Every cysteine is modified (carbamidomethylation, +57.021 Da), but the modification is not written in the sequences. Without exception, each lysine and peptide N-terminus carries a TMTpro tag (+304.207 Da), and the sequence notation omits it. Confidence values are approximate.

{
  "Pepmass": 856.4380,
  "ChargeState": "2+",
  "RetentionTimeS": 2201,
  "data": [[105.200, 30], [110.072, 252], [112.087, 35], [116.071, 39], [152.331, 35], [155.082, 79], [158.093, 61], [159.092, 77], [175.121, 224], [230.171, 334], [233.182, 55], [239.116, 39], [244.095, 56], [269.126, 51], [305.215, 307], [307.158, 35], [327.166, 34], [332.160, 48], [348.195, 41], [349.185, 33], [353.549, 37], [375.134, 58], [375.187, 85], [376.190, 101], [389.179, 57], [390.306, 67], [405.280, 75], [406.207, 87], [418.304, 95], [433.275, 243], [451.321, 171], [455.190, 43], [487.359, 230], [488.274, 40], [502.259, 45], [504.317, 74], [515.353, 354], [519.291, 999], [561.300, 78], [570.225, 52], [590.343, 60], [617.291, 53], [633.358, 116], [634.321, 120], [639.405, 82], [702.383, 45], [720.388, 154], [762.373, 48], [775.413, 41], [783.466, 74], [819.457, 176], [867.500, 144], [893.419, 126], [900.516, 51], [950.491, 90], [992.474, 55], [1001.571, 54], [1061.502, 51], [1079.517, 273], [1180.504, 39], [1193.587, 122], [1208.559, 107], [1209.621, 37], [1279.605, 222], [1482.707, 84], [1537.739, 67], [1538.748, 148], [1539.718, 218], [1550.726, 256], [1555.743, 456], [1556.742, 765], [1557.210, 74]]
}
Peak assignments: 175.12 [y1 +R], 349.19 [y3 +SS], 406.21 [y4 +G], 519.29 [y5 +L], 634.32 [y6 +D], 762.37 [y7 +Q], 893.42 [y8 +M], 992.47 [y9 +V], 1079.52 [y10 +S], 1208.56 [y11 +E], 1279.61 [y12 +A], 433.28 [b1 +Q], 504.32 [b2 +A], 633.36 [b3 +E], 720.39 [b4 +S], 819.46 [b5 +V], 950.49 [b6 +M], 1193.59 [b8 +QD], 1537.74 [b12], 158.09 [y1-NH3], 332.16 [y3-NH3], 389.18 [y4-NH3], 502.26 [y5-NH3], 617.29 [y6-NH3], 1061.50 [y10-H2O], 702.38 [b4-H2O], 405.28 [a1], 244.10 [internal QD], 375.13 [internal MQD], 112.09 [imm(R-NH3)], 305.22 [intact tag]
Rank 1: QAESVMQDLGSSR
Probability correct: 99%
Modifications: only the fixed ones
Elemental formula: C63[13C]7H119N19[15N]2O26S
Calculated monoisotopic mass: 1710.8531 Da
Precursor mass error: +4.9 ppm
Share of listed intensity explained: 46%
Bonds covered: 11 of 12
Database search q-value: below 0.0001
Organism: Mus musculus
Measured neutral mass: 1710.861 Da

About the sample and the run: Sample organism: Mus musculus. Sample conditions: material: medial prefrontal cortex. Peptides were produced with trypsin as the protease. Acquisition instrument: Orbitrap Fusion Lumos.